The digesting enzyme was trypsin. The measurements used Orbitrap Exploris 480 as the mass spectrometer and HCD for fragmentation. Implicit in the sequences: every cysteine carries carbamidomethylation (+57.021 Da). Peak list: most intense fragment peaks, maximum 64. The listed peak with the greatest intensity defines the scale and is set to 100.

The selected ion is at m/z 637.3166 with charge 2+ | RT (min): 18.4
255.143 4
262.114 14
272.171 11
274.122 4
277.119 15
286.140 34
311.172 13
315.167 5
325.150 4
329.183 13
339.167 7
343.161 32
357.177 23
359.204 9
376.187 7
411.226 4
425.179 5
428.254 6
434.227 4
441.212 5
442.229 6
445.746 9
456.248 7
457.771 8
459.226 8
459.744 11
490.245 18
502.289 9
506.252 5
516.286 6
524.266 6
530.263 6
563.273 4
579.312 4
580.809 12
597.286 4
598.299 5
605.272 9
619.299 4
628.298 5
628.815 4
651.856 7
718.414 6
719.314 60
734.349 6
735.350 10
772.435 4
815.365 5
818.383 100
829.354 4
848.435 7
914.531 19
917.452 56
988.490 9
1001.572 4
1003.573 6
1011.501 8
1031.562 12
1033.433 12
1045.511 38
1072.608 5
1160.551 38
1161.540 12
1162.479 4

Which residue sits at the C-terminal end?
Arginine, R.

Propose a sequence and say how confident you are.
1. IDGAVVNDMSPR (prob. 99%)

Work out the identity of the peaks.
272.17 = y2, 359.20 = y3, 490.25 = y4, 605.27 = y5, 719.31 = y6, 818.38 = y7, 917.45 = y8, 459.23 = y8^2+, 988.49 = y9, 1045.51 = y10, 286.14 = b3, 357.18 = b4, 456.25 = b5, 255.14 = y2-NH3, 339.17 = b4-H2O, 329.18 = a4, 428.25 = a5, 343.16 = internal DGAV
Another precursor seems to contribute: FNYLHYTADK [z=2] - 425.18 = b3, 434.23 = y4, 597.29 = y5, 734.35 = y6